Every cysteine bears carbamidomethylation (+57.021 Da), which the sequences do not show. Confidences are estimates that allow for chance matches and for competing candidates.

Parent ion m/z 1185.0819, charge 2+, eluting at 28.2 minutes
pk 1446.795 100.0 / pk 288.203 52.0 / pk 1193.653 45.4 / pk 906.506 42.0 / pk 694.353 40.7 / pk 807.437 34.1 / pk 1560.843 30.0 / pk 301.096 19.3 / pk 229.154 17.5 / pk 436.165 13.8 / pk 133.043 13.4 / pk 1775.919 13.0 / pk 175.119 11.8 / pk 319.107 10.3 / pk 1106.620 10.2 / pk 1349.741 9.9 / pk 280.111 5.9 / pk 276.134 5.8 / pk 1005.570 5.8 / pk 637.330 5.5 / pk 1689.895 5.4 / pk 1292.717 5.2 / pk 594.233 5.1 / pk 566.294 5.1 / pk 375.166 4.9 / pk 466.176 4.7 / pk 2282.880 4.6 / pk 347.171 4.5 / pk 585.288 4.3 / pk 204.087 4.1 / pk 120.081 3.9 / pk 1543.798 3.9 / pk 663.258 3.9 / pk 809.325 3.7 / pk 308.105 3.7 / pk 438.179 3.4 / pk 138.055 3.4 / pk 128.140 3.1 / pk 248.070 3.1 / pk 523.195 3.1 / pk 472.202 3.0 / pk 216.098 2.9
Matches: {"ASCFQSQNPGVSTVVLGAYDLR": 0.99}
Modified residues: only the fixed ones | Molecular formula: C102H161N29O34S | Calculated monoisotopic mass: 2368.1481 Da | Error: +0.5 ppm | Intensity explained: 90% | Cleavages seen: 17 of 21 | Source protein: Azurocidin (AZU1, P20160) | Measured neutral mass: 2368.149 Da | Termini: one end was not made by the enzyme | Order not shown by the fragments: A1-C3, S6-Q7, Y19-D20
Fragment ions:
175.12 → y1
288.20 → y2
566.29 → y4
637.33 → y5
694.35 → y6
807.44 → y7
906.51 → y8
1005.57 → y9
1106.62 → y10
1193.65 → y11
1292.72 → y12
1349.74 → y13
1446.80 → y14
1560.84 → y15
1775.92 → y17
319.11 → b3
466.18 → b4
594.23 → b5
809.33 → b7
1543.80 → y15-NH3
301.10 → b3-H2O
663.26 → b6-H2O
438.18 → a4
216.10 → internal QS
248.07 → internal SC
276.13 → internal FQ
280.11 → internal CF-CO
308.11 → internal CF
436.17 → internal CFQ
523.20 → internal SCFQ
120.08 → F immonium
133.04 → C(cam) immonium

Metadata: Taxon: Homo sapiens. Experimental condition: material: sputum. Proteins were proteolysed with trypsin. Spectra were acquired on Q Exactive HF.